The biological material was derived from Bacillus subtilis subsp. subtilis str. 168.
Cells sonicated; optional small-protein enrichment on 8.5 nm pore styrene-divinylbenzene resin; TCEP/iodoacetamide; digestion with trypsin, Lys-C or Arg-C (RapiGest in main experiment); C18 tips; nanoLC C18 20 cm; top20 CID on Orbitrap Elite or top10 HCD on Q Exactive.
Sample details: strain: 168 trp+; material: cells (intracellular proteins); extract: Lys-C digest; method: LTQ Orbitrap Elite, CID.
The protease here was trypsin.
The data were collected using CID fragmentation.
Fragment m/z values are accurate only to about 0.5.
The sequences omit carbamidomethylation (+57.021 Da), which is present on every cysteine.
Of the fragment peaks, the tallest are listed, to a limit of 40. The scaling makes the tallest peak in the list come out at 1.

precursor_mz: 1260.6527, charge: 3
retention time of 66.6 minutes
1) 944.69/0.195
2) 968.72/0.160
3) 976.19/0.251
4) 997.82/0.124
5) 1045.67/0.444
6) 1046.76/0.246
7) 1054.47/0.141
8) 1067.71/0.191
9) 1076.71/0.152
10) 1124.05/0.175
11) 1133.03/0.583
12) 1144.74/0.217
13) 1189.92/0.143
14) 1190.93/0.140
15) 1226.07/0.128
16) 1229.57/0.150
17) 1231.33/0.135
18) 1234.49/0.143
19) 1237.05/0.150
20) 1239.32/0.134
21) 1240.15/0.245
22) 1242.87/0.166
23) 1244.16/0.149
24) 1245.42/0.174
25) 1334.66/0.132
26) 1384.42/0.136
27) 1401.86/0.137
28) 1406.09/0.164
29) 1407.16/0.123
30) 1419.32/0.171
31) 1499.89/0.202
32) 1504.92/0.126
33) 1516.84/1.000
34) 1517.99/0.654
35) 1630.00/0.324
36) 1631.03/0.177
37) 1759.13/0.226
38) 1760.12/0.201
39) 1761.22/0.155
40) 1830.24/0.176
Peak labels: 944.69 -> y9, 1045.67 -> y10 +T, 1144.74 -> y11 +V, 1401.86 -> y13 +QE, 1516.84 -> y14 +N(+0.98), 1630.00 -> y15 +L, 1759.13 -> y16 +E, 976.19 -> b19^2, 1133.03 -> b22^2 +AEL, 1499.89 -> y14-17, 1245.42 -> b24-18^2, 1046.76 -> y10 13C, 1517.99 -> y14 13C, 1631.03 -> y15 13C, 1760.12 -> y16 13C
Leading candidate: LN(+0.98)GGAM(+15.99)RVPTPNVSLVDLVAELN(+0.98)QEVTAEEVNAALK (low, 40%); or LN(+0.98)GGAM(+15.99)RVPTPNVSLVDLVAELNQ(+0.98)EVTAEEVNAALK (very low, 15%); or LNGGAM(+15.99)RVPTPN(+0.98)VSLVDLVAELN(+0.98)QEVTAEEVNAALK (very low, 10%); or LN(+0.98)GGAM(+15.99)RVPTPN(+0.98)VSLVDLVAELNQEVTAEEVNAALK (very low, 5%); or something unlisted (very low, 30%)